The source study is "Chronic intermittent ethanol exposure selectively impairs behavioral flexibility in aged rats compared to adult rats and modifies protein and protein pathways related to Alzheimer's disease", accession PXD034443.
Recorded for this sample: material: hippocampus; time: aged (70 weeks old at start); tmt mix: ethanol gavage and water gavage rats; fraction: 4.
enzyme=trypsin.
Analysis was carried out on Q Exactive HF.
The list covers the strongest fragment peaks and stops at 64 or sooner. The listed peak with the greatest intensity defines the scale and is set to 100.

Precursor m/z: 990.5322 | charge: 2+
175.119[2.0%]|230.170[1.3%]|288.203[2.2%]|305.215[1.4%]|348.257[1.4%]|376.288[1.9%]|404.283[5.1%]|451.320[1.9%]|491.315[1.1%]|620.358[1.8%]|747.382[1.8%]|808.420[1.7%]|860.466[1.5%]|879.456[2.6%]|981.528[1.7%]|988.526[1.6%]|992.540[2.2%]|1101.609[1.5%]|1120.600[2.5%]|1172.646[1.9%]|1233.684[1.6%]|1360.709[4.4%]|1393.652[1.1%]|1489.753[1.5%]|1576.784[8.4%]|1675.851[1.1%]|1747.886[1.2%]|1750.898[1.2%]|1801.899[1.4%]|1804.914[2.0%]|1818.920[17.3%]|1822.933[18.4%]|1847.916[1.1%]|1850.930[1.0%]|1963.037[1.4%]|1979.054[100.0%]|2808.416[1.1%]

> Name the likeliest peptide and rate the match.
(+304.21)-VSEGMALQLGC(+57.02)LELR 99%

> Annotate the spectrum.
y1: 175.119
y2: 288.203
y6: 747.382
y7: 860.466
y8: 988.526
y9: 1101.609
y10: 1172.646
y12: 1360.709
y13: 1489.753
y14: 1576.784
b1: 404.283
b2: 491.315
b3: 620.358
b5: 808.420
b6: 879.456
b7: 992.540
b8: 1120.600
b9: 1233.684
a1: 376.288
precursor-H2O^2: 981.528
whole tag: 305.215

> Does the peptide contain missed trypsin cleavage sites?
No missed sites.

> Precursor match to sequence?
theoretical_mz=990.5325; error=-0.3 ppm.

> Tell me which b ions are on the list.
b1, b2, b3, b5, b6, b7, b8 and b9.